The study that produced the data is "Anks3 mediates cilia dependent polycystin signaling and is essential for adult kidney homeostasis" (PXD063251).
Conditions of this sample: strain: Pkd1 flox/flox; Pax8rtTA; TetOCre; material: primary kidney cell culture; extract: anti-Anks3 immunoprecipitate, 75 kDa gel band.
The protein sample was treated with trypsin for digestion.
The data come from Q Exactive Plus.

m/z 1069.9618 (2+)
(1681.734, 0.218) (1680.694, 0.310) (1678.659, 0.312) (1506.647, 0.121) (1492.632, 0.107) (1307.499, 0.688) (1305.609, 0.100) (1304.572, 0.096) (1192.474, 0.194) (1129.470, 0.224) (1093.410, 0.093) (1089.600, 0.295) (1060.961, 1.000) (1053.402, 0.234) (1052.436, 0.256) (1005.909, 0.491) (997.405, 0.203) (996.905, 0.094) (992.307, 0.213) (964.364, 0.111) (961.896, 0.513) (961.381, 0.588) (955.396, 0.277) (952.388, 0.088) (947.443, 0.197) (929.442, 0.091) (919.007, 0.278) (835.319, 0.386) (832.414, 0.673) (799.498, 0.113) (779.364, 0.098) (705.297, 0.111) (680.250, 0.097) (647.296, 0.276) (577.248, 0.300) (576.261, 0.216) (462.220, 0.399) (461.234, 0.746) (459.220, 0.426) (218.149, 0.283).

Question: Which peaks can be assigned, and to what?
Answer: y(2) +AK (218.149), y(5) +GAD (461.234), y(6) +D (576.261), y(7) +A (647.296), y(9) +GK (832.414), y(10) +D (947.443), y(15) (1506.647), y(16) +C(+71.04) (1680.694), y(20)^2 (1005.909), b(5) (459.220), b(8) +C(+71.04)SD (835.319), b(9) +E (964.364), b(10) +E (1093.410), b(11) +V (1192.474), b(12) +D (1307.499), b(19)^2 (961.381), b(20)^2 +A (996.905), y(20)-NH3^2 (997.405), b(19)-H2O^2 (952.388), parent-H2O^2 (1060.961)

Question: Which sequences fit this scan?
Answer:
#1 KGTGDC(+71.04)SDEEVDGKADGADAK (90%)

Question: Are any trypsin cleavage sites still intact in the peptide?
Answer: 2 (after K1 and K14).

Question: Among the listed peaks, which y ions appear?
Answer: y2, y5, y6, y7, y9, y10, y15, y16 and y20.